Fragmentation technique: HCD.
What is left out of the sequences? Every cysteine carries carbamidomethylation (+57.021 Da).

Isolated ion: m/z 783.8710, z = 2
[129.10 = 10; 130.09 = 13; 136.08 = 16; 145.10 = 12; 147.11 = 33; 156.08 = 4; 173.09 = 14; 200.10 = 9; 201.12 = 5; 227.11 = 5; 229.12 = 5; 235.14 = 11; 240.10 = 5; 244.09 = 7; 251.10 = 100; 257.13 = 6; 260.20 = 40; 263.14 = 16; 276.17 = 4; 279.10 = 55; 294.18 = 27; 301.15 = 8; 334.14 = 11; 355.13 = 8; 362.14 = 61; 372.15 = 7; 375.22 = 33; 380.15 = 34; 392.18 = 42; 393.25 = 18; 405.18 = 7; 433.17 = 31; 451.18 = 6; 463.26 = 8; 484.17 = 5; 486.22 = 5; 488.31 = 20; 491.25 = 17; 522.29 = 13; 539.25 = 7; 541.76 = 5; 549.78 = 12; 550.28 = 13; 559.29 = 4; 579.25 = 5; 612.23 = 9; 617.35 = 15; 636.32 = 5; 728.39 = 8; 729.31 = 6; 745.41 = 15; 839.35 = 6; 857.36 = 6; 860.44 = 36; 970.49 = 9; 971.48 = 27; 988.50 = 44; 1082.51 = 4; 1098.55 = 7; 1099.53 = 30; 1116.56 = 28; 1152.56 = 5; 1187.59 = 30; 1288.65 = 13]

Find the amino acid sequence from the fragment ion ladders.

Precursor at m/z 783.8710 and 2+, hence neutral mass 1565.727 Da.

y series, reading in from the C-terminus, initial value water plus a proton (19.018):
y1 147.11: +128.09 = K
y2 260.20: +113.09 = L/I
y3 375.22: +115.02 = D
y4 488.31: +113.09 = L/I
y5 617.35: +129.04 = E
y6 745.41: +128.06 = Q
y7 860.44: +115.03 = D
y8 988.50: +128.06 = Q
y9 1116.56: +128.06 = Q
y10 1187.59: +71.03 = A
y11 1288.65: +101.06 = T
Remainder from the last y ion to MH+: 278.08 = possibly D + Y, or M + M(+15.99)

b ions: N-terminus first, starting mass one proton (1.007):
b2 279.10: +278.09 = possibly D + Y, or F + M, or M + M(+15.99)
b3 380.15: +101.05 = T
b4 451.18: +71.03 = A
b5 579.25: +128.07 = Q

What the steps support is [gap 278.09]TAQQDQELDLK; they leave the rest open. L = Leu or Ile.

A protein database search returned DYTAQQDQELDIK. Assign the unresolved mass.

- DY: calculated 278.090, observed 278.09
Total: 1565.721 Da calculated, 1565.727 Da from the precursor.

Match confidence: 99%
Peak assignments:
129.10,y1-H2O+
130.09,y1-NH3+
136.08,immonium Y
145.10,internal TA-CO
147.11,y1+
173.09,internal TA
200.10,internal AQ
201.12,internal LD-CO
229.12,internal LD
244.09,internal QD
251.10,a2+
257.13,internal QQ
260.20,y2+
279.10,b2+
301.15,internal TAQ
362.14,b3-H2O+
372.15,internal QQD
375.22,y3+
380.15,b3+
433.17,b4-H2O+
451.18,b4+
486.22,internal DQEL
488.31,y4+
549.78,y9-H2O++
579.25,b5+
617.35,y5+
728.39,y6-NH3+
745.41,y6+
860.44,y7+
970.49,y8-H2O+
971.48,y8-NH3+
988.50,y8+
1098.55,y9-H2O+
1099.53,y9-NH3+
1116.56,y9+
1187.59,y10+
1288.65,y11+